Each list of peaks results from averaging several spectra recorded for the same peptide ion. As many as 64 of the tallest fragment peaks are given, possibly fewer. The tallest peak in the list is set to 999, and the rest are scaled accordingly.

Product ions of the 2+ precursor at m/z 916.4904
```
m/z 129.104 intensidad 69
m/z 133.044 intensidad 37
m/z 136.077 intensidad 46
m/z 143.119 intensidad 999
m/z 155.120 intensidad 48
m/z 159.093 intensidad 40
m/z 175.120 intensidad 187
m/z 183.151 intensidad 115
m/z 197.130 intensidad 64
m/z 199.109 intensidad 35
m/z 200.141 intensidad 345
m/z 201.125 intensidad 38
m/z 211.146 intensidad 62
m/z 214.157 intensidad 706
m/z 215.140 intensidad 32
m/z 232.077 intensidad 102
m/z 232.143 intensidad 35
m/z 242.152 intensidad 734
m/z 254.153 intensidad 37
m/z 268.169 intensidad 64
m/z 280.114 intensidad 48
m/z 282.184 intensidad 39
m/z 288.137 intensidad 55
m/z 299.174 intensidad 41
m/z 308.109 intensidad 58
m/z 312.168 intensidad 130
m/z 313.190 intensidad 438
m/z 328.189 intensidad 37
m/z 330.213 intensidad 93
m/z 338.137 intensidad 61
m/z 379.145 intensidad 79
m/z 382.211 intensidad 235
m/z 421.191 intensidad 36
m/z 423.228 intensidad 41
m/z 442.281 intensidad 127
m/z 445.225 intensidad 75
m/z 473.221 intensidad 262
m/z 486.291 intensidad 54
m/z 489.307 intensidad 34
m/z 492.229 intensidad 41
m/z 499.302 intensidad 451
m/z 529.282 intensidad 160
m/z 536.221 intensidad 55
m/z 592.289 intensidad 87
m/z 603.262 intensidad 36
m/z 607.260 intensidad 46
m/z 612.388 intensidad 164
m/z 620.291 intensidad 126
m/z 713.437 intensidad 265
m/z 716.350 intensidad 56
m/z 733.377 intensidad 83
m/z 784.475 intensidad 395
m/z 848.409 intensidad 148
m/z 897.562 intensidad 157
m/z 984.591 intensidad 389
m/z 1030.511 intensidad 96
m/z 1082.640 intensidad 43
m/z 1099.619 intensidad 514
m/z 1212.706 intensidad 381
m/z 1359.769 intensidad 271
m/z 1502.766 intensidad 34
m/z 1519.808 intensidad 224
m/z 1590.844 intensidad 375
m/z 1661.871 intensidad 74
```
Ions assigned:
ion	m/z
C(cam) immonium	133.04
a1	143.12
y1	175.12
int. LP-CO	183.15
int. TL-H2O	197.13
int. SL	201.13
int. LP	211.15
a2	214.16
int. TL	215.14
int. AC[Carbamidomethyl]	232.08
y2	232.14
b2	242.15
int. GLP	268.17
int. C[Carbamidomethyl]F-CO	280.11
int. C[Carbamidomethyl]F	308.11
y3-NH3	312.17
b3	313.19
int. AC[Carbamidomethyl]F	379.15
int. C[Carbamidomethyl]FL	421.19
y4	442.28
a4	445.23
b4	473.22
int. AC[Carbamidomethyl]FL	492.23
y5	499.30
int. C[Carbamidomethyl]FLD	536.22
a5	592.29
y6	612.39
b5	620.29
y7	713.44
b6	733.38
y8	784.48
b7	848.41
y9	897.56
y10	984.59
b9-H2O	1030.51
y11	1099.62
y12	1212.71
y13	1359.77
y14	1519.81
y15	1590.84
y16	1661.87
Best match: [Carbamidomethyl]-LAAC[Carbamidomethyl]FLDSLATLGLPGR
Match confidence: 0.99
Modified residues: carbamidomethylation on the N-terminus and carbamidomethylation on C4
Intensity explained: 84%
Bonds covered: 15 of 16
Residues whose order the peaks leave open: L14-P15

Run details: organism=Escherichia coli. Fragmentation = HCD.